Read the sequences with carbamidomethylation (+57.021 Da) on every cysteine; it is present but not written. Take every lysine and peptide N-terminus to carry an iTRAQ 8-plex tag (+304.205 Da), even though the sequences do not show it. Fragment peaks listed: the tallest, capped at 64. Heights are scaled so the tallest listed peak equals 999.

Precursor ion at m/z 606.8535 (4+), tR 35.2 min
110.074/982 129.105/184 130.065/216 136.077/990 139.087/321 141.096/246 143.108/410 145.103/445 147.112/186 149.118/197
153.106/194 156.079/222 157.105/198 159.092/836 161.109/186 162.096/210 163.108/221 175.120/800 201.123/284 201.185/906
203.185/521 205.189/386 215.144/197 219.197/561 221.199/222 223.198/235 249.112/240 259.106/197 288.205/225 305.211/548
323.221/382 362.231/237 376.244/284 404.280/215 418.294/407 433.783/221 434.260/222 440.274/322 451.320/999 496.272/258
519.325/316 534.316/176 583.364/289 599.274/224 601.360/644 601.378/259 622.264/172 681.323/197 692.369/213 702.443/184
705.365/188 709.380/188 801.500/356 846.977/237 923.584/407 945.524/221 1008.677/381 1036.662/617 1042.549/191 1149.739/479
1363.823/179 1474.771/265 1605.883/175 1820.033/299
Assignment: KEGLISQDGSSLEALLR
Assignment confidence: 99%
PTMs: only the fixed ones
Calculated monoisotopic mass: 2423.3845 Da
Source protein: PHD-type domain-containing protein (DPF2, A0ABI8A4C2)
Position in protein: 108-124
Annotation: [(175.120, "y_1"), (288.205, "y_2"), (433.783, "b_2++"), (583.364, "y_5-H2O"), (601.360, "y_5"), (846.977, "b_11-H2O++"), (923.584, "b_3"), (945.524, "y_9"), (1036.662, "b_4"), (1042.549, "y_10-H2O"), (1149.739, "b_5"), (1605.883, "b_10-H2O")]

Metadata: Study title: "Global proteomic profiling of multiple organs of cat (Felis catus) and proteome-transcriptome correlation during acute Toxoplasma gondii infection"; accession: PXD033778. The sample was taken from Felis catus. Experimental condition: time: 7 days post-infection. Digestion: trypsin. The measurements were made on TripleTOF 5600.